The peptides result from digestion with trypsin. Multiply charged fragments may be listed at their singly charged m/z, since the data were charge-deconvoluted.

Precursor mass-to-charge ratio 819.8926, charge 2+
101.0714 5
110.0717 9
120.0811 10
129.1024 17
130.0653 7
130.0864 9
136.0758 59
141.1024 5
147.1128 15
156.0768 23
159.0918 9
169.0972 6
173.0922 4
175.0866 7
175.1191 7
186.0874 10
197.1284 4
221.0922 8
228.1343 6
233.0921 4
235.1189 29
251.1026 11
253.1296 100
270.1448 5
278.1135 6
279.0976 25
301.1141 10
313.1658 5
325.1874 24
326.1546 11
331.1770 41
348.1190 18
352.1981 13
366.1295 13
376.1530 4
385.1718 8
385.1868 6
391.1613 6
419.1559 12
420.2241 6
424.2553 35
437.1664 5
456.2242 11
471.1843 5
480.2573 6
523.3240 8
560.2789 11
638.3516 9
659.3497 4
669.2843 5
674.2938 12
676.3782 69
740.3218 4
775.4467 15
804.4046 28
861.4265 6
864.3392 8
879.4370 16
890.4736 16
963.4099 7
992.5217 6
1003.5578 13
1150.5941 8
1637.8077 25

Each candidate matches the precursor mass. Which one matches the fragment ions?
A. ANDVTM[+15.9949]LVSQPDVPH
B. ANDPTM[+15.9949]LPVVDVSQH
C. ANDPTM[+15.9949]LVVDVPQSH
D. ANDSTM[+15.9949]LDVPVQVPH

D, that is, ANDSTM[+15.9949]LDVPVQVPH. Matches (b and y ions) = 5 for A, 3 for B, 3 for C and 13 for D.

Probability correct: 0.99
Annotated peaks:
101.07 → Imm-Q
110.07 → Imm-H
156.08 → y1
186.09 → b2
235.12 → y2-H2O
253.13 → y2
301.11 → b3
325.19 → int. PVQ
352.20 → y3
376.15 → int. M[+15.9949]LD
424.26 → int. VPVQ
471.18 → b5-H2O
480.26 → y4
659.35 → y6-NH3
676.38 → y6
775.45 → y7
864.34 → b8
890.47 → y8
963.41 → b9
1003.56 → y9
1150.59 → y10